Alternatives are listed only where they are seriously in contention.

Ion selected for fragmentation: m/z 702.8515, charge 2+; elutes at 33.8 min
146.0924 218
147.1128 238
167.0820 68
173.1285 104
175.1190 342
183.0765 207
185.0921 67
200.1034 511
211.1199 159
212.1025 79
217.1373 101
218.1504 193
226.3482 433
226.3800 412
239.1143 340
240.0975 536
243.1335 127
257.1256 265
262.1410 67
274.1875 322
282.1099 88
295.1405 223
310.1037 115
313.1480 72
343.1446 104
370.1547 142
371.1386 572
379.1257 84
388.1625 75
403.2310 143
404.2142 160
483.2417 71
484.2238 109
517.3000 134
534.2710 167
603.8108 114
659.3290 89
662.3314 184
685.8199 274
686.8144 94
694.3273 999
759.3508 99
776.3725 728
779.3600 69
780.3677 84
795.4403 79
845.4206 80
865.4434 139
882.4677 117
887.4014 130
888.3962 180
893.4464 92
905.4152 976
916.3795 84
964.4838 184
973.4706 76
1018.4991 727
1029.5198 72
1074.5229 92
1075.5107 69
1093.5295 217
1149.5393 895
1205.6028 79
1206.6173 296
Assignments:
mz,ion
200.1034,b2
147.1128,y1
183.0765,b2-NH3
1074.5229,y9-H2O
1205.6028,y10
779.3600,y6
1075.5107,y9-NH3
262.1410,y2
Call: AQLEALKEEMDK
Posterior probability: 90%
Other contenders: nothing close
PTMs: none
Formula: C59H101N15O22S
Precursor error: -5.8 ppm
Bonds covered: 4 of 11
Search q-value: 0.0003
Protein match: Unconventional myosin-Vb (MYO5B, Q9ULV0)
Residues: 1363-1374
Species: Homo sapiens
Residues whose order the peaks leave open: A1-Q2, L3-L6, K7-M10
Likely interfering peptide: QQMLENQMEVR [z=2] - y1 175.1190, b2 257.1256, y2 274.1875, b3 388.1625, y3 403.2310, y4 534.2710, y5 662.3314, y6 776.3725, y7 905.4152, y8 1018.4991, y9 1149.5393

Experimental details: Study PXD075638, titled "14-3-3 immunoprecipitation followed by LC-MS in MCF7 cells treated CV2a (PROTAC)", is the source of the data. The sample material stems from Homo sapiens. Recorded for this sample: strain: MCF7; material: cells; extract: pan-14-3-3 immunoprecipitation. The proteins had been digested by trypsin. Instrument = Orbitrap Exploris 480; fragmentation = HCD.